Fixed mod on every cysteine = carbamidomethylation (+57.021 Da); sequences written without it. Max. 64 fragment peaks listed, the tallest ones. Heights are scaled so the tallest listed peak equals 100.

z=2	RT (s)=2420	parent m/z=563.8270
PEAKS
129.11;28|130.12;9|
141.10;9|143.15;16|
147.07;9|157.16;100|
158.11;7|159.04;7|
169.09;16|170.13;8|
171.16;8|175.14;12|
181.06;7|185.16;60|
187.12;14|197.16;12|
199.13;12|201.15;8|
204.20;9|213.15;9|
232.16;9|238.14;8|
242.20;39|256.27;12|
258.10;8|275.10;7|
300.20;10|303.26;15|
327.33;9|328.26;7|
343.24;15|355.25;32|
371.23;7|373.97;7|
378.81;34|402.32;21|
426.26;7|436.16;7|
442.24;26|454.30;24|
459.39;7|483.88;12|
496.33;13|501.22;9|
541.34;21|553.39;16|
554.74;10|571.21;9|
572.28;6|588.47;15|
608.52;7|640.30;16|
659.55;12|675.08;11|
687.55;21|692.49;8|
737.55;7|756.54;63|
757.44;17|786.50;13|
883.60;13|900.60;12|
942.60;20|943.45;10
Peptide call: AATPVVEALQK
How sure: 90%
Other candidates: ALGEPSAVVVGK, probability 5%
More than one peptide fits the precursor and some of the fragments.
Modifications: none
Molecular formula: C50H87N13O16
Explained intensity: 14%
Backbone bonds with an ion: 8 of 10
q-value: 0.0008
From protein: Multifunctional enzyme siroheme synthase Cysg (cysG, I7G8X9)
Protein positions: 46-56
Species: Mycolicibacterium smegmatis
Neutral mass: 1125.639 Da
Labelled peaks, taking the likeliest candidate: 143.15 -> b_2, 147.07 -> y_1, 275.10 -> y_2, 371.23 -> y_3-NH3, 442.24 -> y_8^2 or y_4-NH3, 459.39 -> y_4, 554.74 -> p-H2O^2, 588.47 -> y_5, 687.55 -> y_6, 786.50 -> y_7, 883.60 -> y_8

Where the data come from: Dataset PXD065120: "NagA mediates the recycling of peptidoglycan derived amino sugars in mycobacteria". Species: Mycolicibacterium smegmatis. Conditions of this sample: material: whole cells; medium: Middlebrook 7H9; time: mid-exponential phase (OD600 0.8); genotype: wild type. Proteolytic enzyme: trypsin. MS instrument: Orbitrap Fusion. MS2 resolution: low (0.5 m/z tolerance).